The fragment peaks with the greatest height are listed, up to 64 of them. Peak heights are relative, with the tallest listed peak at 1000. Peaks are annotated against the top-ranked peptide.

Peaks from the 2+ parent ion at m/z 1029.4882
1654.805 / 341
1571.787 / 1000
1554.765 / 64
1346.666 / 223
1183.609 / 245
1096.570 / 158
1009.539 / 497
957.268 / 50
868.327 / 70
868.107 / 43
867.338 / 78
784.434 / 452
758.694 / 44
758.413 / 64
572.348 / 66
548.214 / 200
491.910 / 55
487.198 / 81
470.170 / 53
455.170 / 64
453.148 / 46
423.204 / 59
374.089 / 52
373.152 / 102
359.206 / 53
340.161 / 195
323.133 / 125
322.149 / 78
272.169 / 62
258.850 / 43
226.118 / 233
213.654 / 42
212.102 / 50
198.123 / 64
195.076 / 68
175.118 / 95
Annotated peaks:
175.118,y1 +R
272.169,y2 +P
359.206,y3 +S
784.434,y8
1009.539,y10 +PQ
1096.570,y11 +S
1183.609,y12 +S
1346.666,y13 +Y
1571.787,y15 +PQ
212.102,b2 +NP
340.161,b3 +Q
487.198,b4 +M(+15.99)
1554.765,y15-NH3
1654.805,y16-CH4SO
195.076,b2-NH3
322.149,b3-H2O
323.133,b3-NH3
470.170,b4-NH3
198.123,int(PQ-CO)
226.118,int(PQ)
373.152,int(PQM(+15.99))
Putative peptide: NPQM(+15.99)PQYSSPQPGSALSPR
How sure: 99%
Modifications: oxidation on M4
Monoisotopic mass: 2056.9636 Da
Backbone bonds with an ion: 11 of 18
From protein: AT-rich interactive domain-containing protein 1A (ARID1A, O14497)
Order not fixed by the main ion series: N1-P2, P5-Q6, P10-Q11, P12-L16

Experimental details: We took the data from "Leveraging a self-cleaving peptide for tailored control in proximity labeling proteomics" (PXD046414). Taxon: Homo sapiens. Recorded for this sample: material: cells; extract: streptavidin pull-down of biotinylated proteins. Digest: trypsin. Acquisition was done on Q Exactive HF. Fragment peaks have been charge-reduced to 1+ wherever their charge could be determined.